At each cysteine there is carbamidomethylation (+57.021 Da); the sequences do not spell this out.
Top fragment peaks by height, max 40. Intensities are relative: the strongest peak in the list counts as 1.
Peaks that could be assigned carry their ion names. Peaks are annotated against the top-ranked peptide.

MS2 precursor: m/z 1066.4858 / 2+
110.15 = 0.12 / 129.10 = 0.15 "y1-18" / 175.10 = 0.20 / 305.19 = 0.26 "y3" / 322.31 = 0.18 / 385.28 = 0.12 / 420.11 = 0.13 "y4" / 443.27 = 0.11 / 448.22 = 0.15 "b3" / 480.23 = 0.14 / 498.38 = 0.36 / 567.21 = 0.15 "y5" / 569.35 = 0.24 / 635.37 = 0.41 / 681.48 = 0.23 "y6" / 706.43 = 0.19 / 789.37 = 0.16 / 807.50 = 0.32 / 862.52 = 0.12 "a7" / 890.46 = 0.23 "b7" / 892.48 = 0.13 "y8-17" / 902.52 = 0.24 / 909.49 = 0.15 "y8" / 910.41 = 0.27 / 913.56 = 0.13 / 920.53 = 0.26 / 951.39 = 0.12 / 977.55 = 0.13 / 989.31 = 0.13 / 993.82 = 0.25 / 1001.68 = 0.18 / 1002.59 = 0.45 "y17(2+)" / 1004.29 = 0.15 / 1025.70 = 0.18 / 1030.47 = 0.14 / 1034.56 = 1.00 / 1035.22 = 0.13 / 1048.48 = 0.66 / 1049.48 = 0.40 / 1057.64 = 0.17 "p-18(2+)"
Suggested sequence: KYRPETDM[Oxidation]ADLDNFDSAK (0.99)
Modifications: oxidation on M8 | Molecular formula: C90H138N24O34S | Mass error: +2.0 ppm | Bond coverage: 8 of 17 | Order not shown by the fragments: Y2-R3, P4-D7, M8-D10, L11-D12, S16-K18

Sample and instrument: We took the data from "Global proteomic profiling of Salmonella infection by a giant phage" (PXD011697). Organism of origin: Salmonella phage SPN3US. Enzyme used for proteolysis: trypsin. Source instrument: Orbitrap Fusion Lumos. Fragment tolerance: 0.5 m/z.